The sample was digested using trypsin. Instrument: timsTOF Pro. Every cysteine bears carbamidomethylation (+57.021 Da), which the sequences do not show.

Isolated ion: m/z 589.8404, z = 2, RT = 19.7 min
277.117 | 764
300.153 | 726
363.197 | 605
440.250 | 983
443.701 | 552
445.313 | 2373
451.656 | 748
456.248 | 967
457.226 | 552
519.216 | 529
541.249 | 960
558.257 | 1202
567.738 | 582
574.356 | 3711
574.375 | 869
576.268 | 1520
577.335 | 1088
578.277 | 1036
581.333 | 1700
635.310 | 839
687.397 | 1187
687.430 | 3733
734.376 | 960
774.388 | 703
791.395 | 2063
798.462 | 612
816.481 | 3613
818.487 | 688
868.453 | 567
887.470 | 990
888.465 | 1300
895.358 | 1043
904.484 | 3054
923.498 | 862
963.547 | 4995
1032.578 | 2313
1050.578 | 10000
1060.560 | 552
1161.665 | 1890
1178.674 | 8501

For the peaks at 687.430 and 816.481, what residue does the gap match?
Spacing 129.051 -> glutamate (E), residue mass 129.043.

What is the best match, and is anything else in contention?
KSFEIEGLKK (99%)

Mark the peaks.
277.117 is int(FE) | 300.153 is int(IEG) | 363.197 is b3 | 445.313 is y4 | 574.356 is y5 | 581.333 is precursor-17(2+) | 687.430 is y6 | 734.376 is b6 | 791.395 is b7 | 798.462 is y7-18 | 816.481 is y7 | 904.484 is b8 | 963.547 is y8 | 1032.578 is b9 | 1050.578 is y9 | 1178.674 is precursor

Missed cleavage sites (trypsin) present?
2 missed: after K1 and K9.